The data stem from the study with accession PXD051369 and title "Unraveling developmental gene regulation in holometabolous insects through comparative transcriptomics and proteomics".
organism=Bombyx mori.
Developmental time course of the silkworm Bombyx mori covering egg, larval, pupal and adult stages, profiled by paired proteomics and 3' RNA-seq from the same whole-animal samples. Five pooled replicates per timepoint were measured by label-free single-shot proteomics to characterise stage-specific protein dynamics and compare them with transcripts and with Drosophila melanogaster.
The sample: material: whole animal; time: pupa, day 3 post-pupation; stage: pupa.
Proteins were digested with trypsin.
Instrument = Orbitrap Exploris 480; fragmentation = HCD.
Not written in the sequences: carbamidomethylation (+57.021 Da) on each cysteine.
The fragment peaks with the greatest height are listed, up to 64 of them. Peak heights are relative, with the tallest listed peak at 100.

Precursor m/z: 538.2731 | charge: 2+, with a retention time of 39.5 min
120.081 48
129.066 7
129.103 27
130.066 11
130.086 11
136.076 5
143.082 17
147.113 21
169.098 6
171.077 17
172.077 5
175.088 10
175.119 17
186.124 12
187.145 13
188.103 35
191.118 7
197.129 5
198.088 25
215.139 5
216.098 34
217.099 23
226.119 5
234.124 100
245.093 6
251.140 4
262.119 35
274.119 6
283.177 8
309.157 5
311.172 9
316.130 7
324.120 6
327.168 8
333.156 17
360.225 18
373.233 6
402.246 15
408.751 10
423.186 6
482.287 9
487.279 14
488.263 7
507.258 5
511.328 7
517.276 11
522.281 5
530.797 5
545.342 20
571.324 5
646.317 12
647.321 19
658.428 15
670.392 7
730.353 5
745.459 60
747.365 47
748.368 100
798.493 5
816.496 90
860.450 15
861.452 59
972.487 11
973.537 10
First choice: NTITEDNLR - very strong, 99%
Molecular formula: C43H74N14O18; Calculated mass: 1074.5306 Da; Mass error: +1.0 ppm; Bond coverage: 6 of 8; Organism: Bombyx mori; Precursor neutral mass: 1074.532 Da
Peak identities: 175.12: y1 | 402.25: y3 | 517.28: y4 | 646.32: y5 | 747.37: y6 | 860.45: y7 | 216.10: b2 | 198.09: b2-H2O | 311.17: b3-H2O | 188.10: a2